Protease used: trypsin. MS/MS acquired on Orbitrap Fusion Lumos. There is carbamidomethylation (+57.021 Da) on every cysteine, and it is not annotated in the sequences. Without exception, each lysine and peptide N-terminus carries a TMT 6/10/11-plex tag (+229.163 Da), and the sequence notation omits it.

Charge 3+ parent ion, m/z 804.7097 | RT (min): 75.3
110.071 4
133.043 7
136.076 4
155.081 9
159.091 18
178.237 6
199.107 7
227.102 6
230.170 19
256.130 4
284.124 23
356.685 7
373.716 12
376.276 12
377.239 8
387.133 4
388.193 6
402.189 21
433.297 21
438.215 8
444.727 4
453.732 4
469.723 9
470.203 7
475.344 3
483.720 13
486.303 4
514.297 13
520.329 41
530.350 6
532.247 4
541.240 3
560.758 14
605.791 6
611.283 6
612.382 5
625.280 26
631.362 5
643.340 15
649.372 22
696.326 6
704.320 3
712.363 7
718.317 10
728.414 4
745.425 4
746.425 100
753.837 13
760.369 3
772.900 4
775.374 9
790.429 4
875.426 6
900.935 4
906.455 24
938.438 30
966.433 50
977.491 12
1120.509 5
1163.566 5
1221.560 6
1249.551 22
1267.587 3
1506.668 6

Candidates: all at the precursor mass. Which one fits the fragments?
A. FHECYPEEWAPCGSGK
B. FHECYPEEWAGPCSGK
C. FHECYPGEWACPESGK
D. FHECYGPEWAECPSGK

The answer is C, FHECYPGEWACPESGK.

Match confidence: near certain, 99%
Peaks accounted for:
110.071: H immonium
133.043: C(cam) immonium
136.076: Y immonium
155.081: internal PG
159.091: W immonium
199.107: internal PE-28
227.102: internal PE
230.170: tag ion
284.124: internal PGE
373.716: y5(2+)
376.276: y1
377.239: b1
387.133: internal CPE
402.189: b4(2+)
433.297: y2
444.727: y6-18(2+)
453.732: y6(2+)
470.203: internal PGEW
483.720: b5(2+)
486.303: a2
514.297: b2
520.329: y3
532.247: b6(2+)
541.240: internal PGEWA
560.758: b7(2+)
625.280: b8(2+)
631.362: y4-18
643.340: b3
649.372: y4
718.317: b9(2+)
728.414: y5-18
746.425: y5
753.837: b10(2+)
906.455: y6
938.438: a5
966.433: b5
977.491: y7
1120.509: b7
1163.566: y8
1221.560: a8
1249.551: b8
1506.668: b10